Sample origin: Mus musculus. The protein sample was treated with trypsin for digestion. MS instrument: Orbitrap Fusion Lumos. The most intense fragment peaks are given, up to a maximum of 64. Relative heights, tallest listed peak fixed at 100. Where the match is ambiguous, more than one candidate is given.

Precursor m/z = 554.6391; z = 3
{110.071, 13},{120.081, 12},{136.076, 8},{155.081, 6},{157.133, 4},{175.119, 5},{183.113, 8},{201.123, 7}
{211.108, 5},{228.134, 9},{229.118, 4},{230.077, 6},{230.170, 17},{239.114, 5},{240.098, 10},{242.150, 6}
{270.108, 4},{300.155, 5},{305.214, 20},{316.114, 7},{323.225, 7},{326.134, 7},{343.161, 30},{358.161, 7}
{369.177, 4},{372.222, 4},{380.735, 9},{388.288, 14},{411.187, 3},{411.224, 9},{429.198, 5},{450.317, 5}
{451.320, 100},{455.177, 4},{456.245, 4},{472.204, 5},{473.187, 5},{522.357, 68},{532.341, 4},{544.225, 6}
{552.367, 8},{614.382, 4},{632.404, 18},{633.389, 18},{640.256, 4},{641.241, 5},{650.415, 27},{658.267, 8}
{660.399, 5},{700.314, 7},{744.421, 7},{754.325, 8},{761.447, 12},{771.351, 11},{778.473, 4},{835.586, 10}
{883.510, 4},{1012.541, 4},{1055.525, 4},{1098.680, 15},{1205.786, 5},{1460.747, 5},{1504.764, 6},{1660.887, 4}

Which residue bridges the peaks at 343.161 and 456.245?
Peak-to-peak difference 113.084; matches leucine or isoleucine (L/I), residue mass 113.084.

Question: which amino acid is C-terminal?
Residue: lysine (K).

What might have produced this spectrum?
  LNDLEDALQQAK(+304.21) (99%)

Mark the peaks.
y1 at 451.320; y2 at 522.357; b3 at 343.161; y3 at 650.415; whole tag at 305.214; y3-NH3 at 633.389; y3-H2O at 632.404; y4-NH3 at 761.447; b7 at 771.351; b2 at 228.134; b7-NH3 at 754.325; b6 at 700.314; int EDA at 316.114; int DL-CO at 201.123; int DLE at 358.161; b3-NH3 at 326.134; int LQ at 242.150; int ND at 230.077; b2-NH3 at 211.108; int DAL at 300.155; int LEDA at 429.198; int NDLE at 472.204; int DLED at 473.187; int DL at 229.118; b4 at 456.245; y4 at 778.473